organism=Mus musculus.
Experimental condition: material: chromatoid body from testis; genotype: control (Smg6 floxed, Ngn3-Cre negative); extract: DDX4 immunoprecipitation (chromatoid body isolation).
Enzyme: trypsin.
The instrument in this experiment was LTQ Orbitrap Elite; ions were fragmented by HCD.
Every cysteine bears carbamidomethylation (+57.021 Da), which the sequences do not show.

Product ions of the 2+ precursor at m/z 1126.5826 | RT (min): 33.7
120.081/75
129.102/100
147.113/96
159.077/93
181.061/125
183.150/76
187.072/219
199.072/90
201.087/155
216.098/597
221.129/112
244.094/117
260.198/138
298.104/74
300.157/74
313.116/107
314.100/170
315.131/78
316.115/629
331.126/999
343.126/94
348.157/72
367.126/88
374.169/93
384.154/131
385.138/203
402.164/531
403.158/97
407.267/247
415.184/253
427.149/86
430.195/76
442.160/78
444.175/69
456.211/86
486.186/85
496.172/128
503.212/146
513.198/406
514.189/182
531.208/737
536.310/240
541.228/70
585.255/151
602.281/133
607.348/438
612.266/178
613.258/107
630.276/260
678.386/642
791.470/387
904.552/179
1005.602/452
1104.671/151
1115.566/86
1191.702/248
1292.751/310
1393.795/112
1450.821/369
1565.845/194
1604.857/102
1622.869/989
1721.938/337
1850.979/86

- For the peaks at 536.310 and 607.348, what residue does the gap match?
  With a residue mass of 71.037, alanine (A) matches the gap of 71.038.

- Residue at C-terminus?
  That is lysine (K).

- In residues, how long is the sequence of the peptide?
  A total of 22 residues.

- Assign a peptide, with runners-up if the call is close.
  SKDAEVGDGTTSVTLLAAEFLK
Confidence in the match: 99%

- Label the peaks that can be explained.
  * 147.113 = y1
* 260.198 = y2
* 407.267 = y3
* 536.310 = y4
* 607.348 = y5
* 678.386 = y6
* 791.470 = y7
* 904.552 = y8
* 1005.602 = y9
* 1104.671 = y10
* 1191.702 = y11
* 1292.751 = y12
* 1393.795 = y13
* 1450.821 = y14
* 1565.845 = y15
* 1622.869 = y16
* 1721.938 = y17
* 1850.979 = y18
* 129.102 = y1-18
* 1604.857 = y16-18
* 159.077 = internal GT
* 187.072 = internal DA
* 201.087 = internal AE
* 298.104 = internal DAE-18
* 300.157 = internal AEV
* 316.115 = internal DAE
* 331.126 = internal GDGT
* 348.157 = internal AEF
* 415.184 = internal DAEV
* 120.081 = F immonium

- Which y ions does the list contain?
  y1, y2, y3, y4, y5, y6, y7, y8, y9, y10, y11, y12, y13, y14, y15, y16, y17 and y18.

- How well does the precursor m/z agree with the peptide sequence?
  The calculated m/z comes out at 1126.5865, for an error of -3.4 ppm.

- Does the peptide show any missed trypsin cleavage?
  The count is 1, after K2.

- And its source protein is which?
  T-complex protein 1 subunit eta (Cct7, Q3THH8), residues 85 to 106.